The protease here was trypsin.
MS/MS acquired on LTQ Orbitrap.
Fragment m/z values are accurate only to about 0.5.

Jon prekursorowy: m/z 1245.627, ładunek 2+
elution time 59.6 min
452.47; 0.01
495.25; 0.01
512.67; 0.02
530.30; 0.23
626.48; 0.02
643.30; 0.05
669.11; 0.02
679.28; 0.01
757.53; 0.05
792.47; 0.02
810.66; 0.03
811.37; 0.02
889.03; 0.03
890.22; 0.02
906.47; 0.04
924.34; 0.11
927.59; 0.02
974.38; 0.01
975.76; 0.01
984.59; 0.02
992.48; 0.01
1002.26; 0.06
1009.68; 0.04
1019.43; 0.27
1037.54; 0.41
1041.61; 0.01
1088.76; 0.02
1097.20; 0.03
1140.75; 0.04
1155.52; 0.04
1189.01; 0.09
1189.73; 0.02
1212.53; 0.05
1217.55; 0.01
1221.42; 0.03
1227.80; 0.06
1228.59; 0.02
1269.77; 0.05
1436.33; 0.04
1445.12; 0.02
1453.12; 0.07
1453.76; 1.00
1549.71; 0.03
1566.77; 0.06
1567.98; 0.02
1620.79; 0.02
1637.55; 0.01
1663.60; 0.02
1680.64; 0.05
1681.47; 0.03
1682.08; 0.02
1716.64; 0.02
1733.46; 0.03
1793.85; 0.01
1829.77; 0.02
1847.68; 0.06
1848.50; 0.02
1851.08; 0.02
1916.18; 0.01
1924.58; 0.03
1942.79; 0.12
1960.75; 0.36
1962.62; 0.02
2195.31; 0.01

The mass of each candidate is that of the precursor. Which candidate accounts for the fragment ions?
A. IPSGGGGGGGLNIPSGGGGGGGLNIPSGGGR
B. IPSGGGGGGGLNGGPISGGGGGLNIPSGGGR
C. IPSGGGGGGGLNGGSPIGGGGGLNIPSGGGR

A, namely IPSGGGGGGGLNIPSGGGGGGGLNIPSGGGR. Totals of matched b and y ions: 26 for A, 21 for B and 21 for C.

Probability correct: 0.99
Labelled peaks:
530.30,y6
643.30,y7
757.53,y8
984.59,y11
1155.52,y14
1212.53,y15
1269.77,y16
1453.76,y18
1566.77,y19
1680.64,y20
1851.08,y22
1097.20,y28++
1140.75,y29++
1189.01,y30++
924.34,b12
1037.54,b13
1221.42,b15
1620.79,b22
1847.68,b24
1960.75,b25
1549.71,y19-NH3
906.47,b12-H2O
1019.43,b13-H2O
1716.64,b23-NH3
1942.79,b25-H2O
1009.68,a13
1681.47,y20 iso1
1848.50,b24 iso1